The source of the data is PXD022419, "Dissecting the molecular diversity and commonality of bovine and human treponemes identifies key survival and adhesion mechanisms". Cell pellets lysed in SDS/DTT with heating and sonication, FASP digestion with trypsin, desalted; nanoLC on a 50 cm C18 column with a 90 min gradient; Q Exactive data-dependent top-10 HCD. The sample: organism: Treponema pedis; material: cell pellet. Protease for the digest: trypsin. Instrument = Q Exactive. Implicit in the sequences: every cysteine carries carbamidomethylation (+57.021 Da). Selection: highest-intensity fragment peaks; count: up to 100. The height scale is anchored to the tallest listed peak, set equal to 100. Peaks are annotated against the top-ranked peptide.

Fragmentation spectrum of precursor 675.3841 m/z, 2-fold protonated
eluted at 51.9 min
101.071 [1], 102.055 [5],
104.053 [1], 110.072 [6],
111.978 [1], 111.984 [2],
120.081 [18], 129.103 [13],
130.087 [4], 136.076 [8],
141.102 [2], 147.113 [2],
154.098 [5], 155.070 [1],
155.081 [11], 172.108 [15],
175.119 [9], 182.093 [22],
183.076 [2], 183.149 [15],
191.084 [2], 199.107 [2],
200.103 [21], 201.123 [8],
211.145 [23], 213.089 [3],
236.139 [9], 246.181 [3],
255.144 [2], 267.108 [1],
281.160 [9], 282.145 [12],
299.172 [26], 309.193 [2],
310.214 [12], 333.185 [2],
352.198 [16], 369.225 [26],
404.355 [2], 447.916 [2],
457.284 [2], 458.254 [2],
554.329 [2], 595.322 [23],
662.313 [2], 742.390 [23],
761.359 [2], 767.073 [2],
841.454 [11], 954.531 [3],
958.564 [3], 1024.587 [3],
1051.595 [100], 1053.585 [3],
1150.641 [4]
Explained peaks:
a1	101.071
immonium E	102.055
immonium F	120.081
a2	172.108
y1	175.119
b2-H2O	182.093
b2-NH3	183.076
internal PL-CO	183.149
b2	200.103
internal PL	211.145
y2-NH3	255.144
b3-H2O	281.160
b3-NH3	282.145
b3	299.172
internal VPL	310.214
y3-NH3	352.198
y3	369.225
internal PLVF	457.284
y5	595.322
y6	742.390
y7	841.454
y9	1051.595
Sequence: QAVPLVFPEPPR [99%]
Formula: C64H100N16O16; Intensity explained: 77%; Bond coverage: 7 of 11; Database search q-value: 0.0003; Source protein: DNA-directed RNA polymerase subunit beta (rpoB, S6A7Z5); Protein positions: 666-677; Order not shown by the fragments: Q1-A2, P4-L5, P8-E9